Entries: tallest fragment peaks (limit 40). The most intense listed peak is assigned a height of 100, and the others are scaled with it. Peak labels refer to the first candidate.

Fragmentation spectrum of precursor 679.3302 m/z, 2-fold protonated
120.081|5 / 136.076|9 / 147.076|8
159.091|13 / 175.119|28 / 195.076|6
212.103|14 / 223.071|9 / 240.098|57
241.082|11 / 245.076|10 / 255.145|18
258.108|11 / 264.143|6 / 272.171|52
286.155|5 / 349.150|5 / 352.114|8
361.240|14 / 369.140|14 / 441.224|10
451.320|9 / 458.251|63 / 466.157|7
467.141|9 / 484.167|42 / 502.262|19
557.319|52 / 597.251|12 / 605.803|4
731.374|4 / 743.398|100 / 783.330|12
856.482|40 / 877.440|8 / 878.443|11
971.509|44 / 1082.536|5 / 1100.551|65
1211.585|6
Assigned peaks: 743.398 -> y5, 1100.551 -> y8, 458.251 -> y3, 240.098 -> b2-H2O, 557.319 -> y4, 272.171 -> y2, 971.509 -> y7, 484.167 -> b4-H2O, 856.482 -> y6, 175.119 -> y1, 255.145 -> y2-NH3, 369.140 -> b3-H2O, 159.091 -> Imm-W, 783.330 -> b6-H2O, 597.251 -> b5-H2O, 241.082 -> b2-NH3, 258.108 -> b2, 245.076 -> int(ED), 441.224 -> y3-NH3, 1211.585 -> y9-NH3, 286.155 -> int(WV), 1082.536 -> y8-H2O, 605.803 -> y9-H2O(2+)
Best match: EQEDLWVWPR
How sure: confident, 99%
Monoisotopic mass: 1356.6463 Da | Precursor mass error: -0.3 ppm | Protein match: Brevican core protein (Bcan, Q61361) | Protein positions: 465-474 | Measured neutral mass: 1356.646 Da | Order not shown by the fragments: E1-Q2

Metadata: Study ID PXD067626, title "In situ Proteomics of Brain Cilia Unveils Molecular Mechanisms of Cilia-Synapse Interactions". The sample originates from Mus musculus. Protease: trypsin. Fragmentation was carried out by HCD.